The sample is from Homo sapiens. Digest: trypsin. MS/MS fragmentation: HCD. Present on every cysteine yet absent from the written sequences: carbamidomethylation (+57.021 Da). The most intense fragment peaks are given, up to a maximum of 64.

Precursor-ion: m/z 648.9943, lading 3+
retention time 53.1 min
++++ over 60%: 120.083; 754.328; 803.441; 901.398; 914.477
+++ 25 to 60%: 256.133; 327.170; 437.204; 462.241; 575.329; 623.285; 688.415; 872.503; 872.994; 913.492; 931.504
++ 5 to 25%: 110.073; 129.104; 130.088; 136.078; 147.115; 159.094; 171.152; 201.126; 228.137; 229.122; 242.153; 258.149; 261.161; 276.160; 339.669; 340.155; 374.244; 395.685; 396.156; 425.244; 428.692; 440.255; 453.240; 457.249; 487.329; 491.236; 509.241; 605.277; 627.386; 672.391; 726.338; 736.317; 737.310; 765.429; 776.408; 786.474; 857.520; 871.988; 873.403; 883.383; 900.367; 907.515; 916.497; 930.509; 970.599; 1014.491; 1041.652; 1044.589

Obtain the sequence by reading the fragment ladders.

For precursor m/z 648.9943 and charge 3+: neutral mass 1943.961 Da.

y ladder as read from the C-terminus, with water plus a proton (19.018) as the base:
y1 147.115: +128.097 = K
y2 276.160: +129.045 = E
y3 462.241: +186.081 = W
y4 575.329: +113.088 = L/I
y5 688.415: +113.086 = L/I
y6 803.441: +115.026 = a mass that would fit D
y7 931.504: +128.063 = Q
y8 1044.589: +113.085 = L/I
Last y ion to whole peptide (MH+): 900.38 = a gap, left open

b series from the N-terminal end, starting value H+ (1.007):
b(n) 396.156: +395.149 = a gap, left open
b(n) 509.241: +113.085 = L/I
b(n) 623.285: +114.044 = N
b(n) 754.328: +131.043 = M
b(n) 901.398: +147.070 = F
b(n) 1014.491: +113.093 = L/I

What the steps support is [gap 395.149]LNMFLQ[gap 115.026]LLWEK; they leave the rest open. I and L are not distinguished.

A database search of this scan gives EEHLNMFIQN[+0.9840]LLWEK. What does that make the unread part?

395.149 = EEH (calculated 395.144)
115.026 = N[+0.9840] (calculated 115.027)
Its calculated mass is 1943.945 Da, and the precursor gives 1943.961.

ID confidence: confident
Peak identities:
mz,ion
110.07,imm H
120.08,imm F
129.10,y1-H2O
130.09,y1-NH3
147.12,y1
159.09,imm W
201.13,int(N[+0.9840]L-CO)
228.14,int(LN)
229.12,int(N[+0.9840]L)
242.15,int(IQ)
258.15,y2-H2O
276.16,y2
396.16,b3
457.25,y7-H2O²⁺
462.24,y3
491.24,b4-H2O
509.24,b4
575.33,y4
605.28,b5-H2O
623.29,b5
688.42,y5
726.34,a6
736.32,b6-H2O
737.31,b6-NH3
754.33,b6
803.44,y6
873.40,a7
883.38,b7-H2O
901.40,b7
913.49,y7-H2O
914.48,y7-NH3
931.50,y7
1014.49,b8
1044.59,y8